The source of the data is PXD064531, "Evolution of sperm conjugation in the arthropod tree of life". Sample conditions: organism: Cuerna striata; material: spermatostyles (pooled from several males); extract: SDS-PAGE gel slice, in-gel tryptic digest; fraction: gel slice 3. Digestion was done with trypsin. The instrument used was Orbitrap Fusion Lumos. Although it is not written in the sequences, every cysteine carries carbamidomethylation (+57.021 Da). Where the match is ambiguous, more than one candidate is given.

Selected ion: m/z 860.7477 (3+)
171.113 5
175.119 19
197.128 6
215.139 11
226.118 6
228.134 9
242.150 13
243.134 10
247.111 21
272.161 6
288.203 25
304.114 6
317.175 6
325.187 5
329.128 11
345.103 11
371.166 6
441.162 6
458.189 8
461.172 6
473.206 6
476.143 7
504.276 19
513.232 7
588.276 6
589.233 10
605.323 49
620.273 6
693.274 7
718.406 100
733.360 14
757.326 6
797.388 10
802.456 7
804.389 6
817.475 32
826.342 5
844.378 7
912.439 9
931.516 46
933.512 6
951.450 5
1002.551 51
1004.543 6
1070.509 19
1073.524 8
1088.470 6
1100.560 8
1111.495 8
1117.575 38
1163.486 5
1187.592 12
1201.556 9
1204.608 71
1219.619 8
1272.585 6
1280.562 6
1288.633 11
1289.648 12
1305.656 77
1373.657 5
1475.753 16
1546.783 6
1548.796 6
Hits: {"LNDDMVCSVAGITSDANVLTSELR": "99%"}
Chemical formula: C105H178N30O41S2
Monoisotopic mass: 2579.2207 Da
Error: +0.2 ppm
Cleavages seen: 16 of 23
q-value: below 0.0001
Interpreted peaks:
* 171.11 = int. VA
* 175.12 = y1
* 197.13 = int. IT-H2O
* 215.14 = int. IT
* 228.13 = b2
* 242.15 = int. AGI
* 243.13 = int. EL
* 272.16 = int. GIT
* 288.20 = y2
* 304.11 = int. TSD
* 345.10 = int. NDD
* 441.16 = b4-NH3
* 458.19 = b4
* 461.17 = int. DDMV
* 476.14 = int. NDDM
* 504.28 = y4
* 589.23 = b5
* 605.32 = y5
* 718.41 = y6
* 817.48 = y7
* 931.52 = y8
* 1002.55 = y9
* 1100.56 = y10-NH3
* 1117.58 = y10
* 1187.59 = y11-NH3
* 1204.61 = y11
* 1288.63 = y12-NH3
* 1305.66 = y12
* 1475.75 = y14
* 1546.78 = y15